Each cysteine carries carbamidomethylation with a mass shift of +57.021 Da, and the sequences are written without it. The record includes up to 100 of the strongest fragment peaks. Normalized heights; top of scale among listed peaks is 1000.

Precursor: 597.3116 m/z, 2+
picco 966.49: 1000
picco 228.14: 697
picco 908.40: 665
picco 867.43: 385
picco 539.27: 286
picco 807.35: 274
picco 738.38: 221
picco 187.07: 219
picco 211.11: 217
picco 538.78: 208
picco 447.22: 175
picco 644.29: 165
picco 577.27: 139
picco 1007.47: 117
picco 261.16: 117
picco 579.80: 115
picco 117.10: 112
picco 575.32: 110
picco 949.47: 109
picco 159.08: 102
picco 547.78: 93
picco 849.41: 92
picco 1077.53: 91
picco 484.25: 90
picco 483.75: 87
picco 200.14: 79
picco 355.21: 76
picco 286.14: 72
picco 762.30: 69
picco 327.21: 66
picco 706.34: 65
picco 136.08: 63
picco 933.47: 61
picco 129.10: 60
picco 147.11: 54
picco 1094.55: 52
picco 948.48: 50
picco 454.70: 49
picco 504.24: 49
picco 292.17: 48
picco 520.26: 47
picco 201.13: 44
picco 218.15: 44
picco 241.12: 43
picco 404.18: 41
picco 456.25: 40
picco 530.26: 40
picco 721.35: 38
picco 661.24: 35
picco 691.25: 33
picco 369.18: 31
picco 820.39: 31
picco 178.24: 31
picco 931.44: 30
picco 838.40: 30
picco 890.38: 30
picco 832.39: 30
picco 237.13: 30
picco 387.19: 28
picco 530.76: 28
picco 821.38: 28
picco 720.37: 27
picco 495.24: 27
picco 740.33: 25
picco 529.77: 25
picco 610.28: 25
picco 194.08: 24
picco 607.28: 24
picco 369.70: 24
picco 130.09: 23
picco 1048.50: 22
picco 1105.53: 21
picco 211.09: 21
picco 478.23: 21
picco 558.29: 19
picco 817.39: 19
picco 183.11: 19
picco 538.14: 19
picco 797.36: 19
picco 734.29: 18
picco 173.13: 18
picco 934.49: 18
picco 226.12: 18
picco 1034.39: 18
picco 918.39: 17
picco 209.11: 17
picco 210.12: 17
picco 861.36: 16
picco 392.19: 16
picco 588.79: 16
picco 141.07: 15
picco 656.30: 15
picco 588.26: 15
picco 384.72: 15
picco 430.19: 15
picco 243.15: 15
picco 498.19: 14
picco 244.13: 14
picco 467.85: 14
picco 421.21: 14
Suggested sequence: VQVEYKGENK
Assignment confidence: 0.99
Other candidates: none found
Mods: none
Elemental formula: C52H84N14O18
Precursor error: -0.1 ppm
Intensity explained: 57%
Bonds covered: 8 of 9
From protein: Heat shock protein hsp-1 (hsp-1, P09446)
Species: Caenorhabditis elegans
Observed mass: 1192.609 Da
Peaks accounted for: 147.11 is y1 +K | 261.16 is y2 +N | 447.22 is y4 +GE | 575.32 is y5 +K | 738.38 is y6 +Y | 369.70 is y6++ | 867.43 is y7 +E | 966.49 is y8 +V | 483.75 is y8++ | 1094.55 is y9 +Q | 547.78 is y9++ | 228.14 is b2 +VQ | 327.21 is b3 +V | 456.25 is b4 +E | 933.47 is b8 | 129.10 is y1-H2O | 130.09 is y1-NH3 | 243.15 is y2-H2O | 244.13 is y2-NH3 | 558.29 is y5-NH3 | 720.37 is y6-H2O | 721.35 is y6-NH3 | 849.41 is y7-H2O | 948.48 is y8-H2O | 949.47 is y8-NH3 | 1077.53 is y9-NH3 | 538.78 is y9-H2O++ | 539.27 is y9-NH3++ | 210.12 is b2-H2O | 211.11 is b2-NH3 | 200.14 is a2 | 292.17 is internal-YK | 392.19 is internal-VEY | 421.21 is internal-EYK | 478.23 is internal-EYKG | 136.08 is immonium Y
Likely co-fragmented peptide: DAVTYCEHAK, charge 2, m/z 597.27; its peaks: 187.07 is b2 | 218.15 is y2 | 286.14 is b3 | 355.21 is y3 | 387.19 is b4 | 484.25 is y4 | 644.29 is y5 | 807.35 is y6 | 908.40 is y7 | 1007.47 is y8

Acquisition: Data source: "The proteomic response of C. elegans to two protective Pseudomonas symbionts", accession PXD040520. Sample organism: Caenorhabditis elegans. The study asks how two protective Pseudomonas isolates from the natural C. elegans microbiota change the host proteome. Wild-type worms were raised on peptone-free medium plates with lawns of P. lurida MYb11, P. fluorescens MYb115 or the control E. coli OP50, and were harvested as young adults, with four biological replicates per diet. Enzyme used for proteolysis: trypsin. The spectra come from Orbitrap Fusion Lumos, and fragmentation was by HCD.